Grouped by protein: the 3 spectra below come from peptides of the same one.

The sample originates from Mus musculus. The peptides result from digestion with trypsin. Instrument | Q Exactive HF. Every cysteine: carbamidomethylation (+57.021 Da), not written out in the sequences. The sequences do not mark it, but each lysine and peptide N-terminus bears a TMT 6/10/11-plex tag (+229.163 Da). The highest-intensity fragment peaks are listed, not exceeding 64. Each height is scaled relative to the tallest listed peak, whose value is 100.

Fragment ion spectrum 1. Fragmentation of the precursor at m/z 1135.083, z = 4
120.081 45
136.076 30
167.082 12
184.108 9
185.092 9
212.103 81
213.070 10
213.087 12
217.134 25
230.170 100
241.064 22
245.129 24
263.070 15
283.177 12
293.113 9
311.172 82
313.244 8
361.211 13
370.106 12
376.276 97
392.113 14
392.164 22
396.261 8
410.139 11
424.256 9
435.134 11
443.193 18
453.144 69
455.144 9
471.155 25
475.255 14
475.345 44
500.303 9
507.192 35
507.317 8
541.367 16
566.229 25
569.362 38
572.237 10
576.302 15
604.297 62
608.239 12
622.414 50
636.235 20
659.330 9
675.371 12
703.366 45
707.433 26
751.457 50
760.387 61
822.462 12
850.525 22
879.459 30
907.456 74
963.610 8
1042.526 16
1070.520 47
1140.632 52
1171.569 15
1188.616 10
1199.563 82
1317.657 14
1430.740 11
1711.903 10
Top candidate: MNEVGFYEPFM[Oxidation]DEPNVIPNKPYTEEELVEFVK - 0.99
Assignments:
  230.17 tag ion
  376.28 y1
  311.17 internal PNV
  1199.56 b8
  212.10 internal PN
  907.46 b6
  604.30 b3
  760.39 b5
  1140.63 y15++
  622.41 y3
  751.46 y4
  1070.52 b7
  120.08 immonium F
  703.37 b4
  475.35 y2
  569.36 internal PNK
  507.19 internal PFM[Oxidation]D
  879.46 a6
  136.08 immonium Y
  217.13 internal PF-CO
  245.13 internal PF
  392.16 internal PFM[Oxidation]
  850.53 y5
  636.24 internal PFM[Oxidation]DE
  1042.53 a7
  576.30 a3
  1171.57 a8
  263.07 internal M[Oxidation]D
  475.26 b2
  392.11 internal M[Oxidation]DE
  361.21 b1
  675.37 a4
  410.14 internal FM[Oxidation]D
  1711.90 y12
  424.26 internal PNVI
  184.11 internal PN-CO
  293.11 internal YE
  963.61 y6

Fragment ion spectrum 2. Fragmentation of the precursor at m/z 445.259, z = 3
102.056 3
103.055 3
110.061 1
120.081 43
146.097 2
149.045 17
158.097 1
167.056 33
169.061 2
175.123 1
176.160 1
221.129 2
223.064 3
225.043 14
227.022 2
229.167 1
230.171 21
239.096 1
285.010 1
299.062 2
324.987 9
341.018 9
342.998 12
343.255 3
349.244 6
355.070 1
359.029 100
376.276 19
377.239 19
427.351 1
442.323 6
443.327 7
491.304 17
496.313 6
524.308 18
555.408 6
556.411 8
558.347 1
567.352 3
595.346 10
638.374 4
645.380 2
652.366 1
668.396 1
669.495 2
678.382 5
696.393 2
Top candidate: FFATFDK - 0.99
Assignments:
  120.08 immonium F
  230.17 tag ion
  376.28 y1
  377.24 b1
  524.31 b2
  491.30 y2
  595.35 b3
  496.31 a2
  349.24 a1
  678.38 b4-H2O
  638.37 y3
  567.35 a3
  696.39 b4
  668.40 a4

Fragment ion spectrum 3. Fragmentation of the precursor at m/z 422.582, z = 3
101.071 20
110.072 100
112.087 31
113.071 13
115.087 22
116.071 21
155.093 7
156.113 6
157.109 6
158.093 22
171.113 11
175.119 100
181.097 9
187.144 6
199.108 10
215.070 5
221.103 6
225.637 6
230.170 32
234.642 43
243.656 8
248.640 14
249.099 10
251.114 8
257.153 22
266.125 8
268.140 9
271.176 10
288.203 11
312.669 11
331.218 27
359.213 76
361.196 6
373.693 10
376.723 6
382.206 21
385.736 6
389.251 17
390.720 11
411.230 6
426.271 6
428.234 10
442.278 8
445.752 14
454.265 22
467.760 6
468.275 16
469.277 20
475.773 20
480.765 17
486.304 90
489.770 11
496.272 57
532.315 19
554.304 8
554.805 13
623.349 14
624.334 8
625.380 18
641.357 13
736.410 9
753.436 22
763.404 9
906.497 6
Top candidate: EHQRPTLR - 0.99
Assignments:
  175.12 y1
  110.07 immonium H
  486.30 y4
  359.21 b1
  496.27 b2
  230.17 tag ion
  112.09 immonium R-NH3
  331.22 a1
  753.44 y6-NH3
  158.09 y1-NH3
  454.27 y7++
  382.21 b4-NH3++
  469.28 y4-NH3
  101.07 immonium Q
  625.38 y5-NH3
  389.25 y3
  480.77 b6-H2O++
  468.28 a2
  248.64 b2++
  445.75 y7-NH3++
  312.67 b3++
  489.77 b6++
  390.72 b4++
  288.20 y2
  171.11 internal PT-CO
  271.18 y2-NH3
  199.11 internal PT
  181.10 internal PT-H2O
  763.40 b4-NH3
  624.33 b3
  266.13 internal HQ
  243.66 y4++
  385.74 y6++
  157.11 y1-H2O

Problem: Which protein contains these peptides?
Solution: Calsequestrin-2 (Casq2, O09161).

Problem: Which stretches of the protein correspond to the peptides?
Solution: FFATFDK (195-201), MNEVGFYEPFMDEPNVIPNKPYTEEELVEFVK (211-242), EHQRPTLR (243-250).

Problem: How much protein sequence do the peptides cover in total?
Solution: 47 of the 415 residues, or 11%.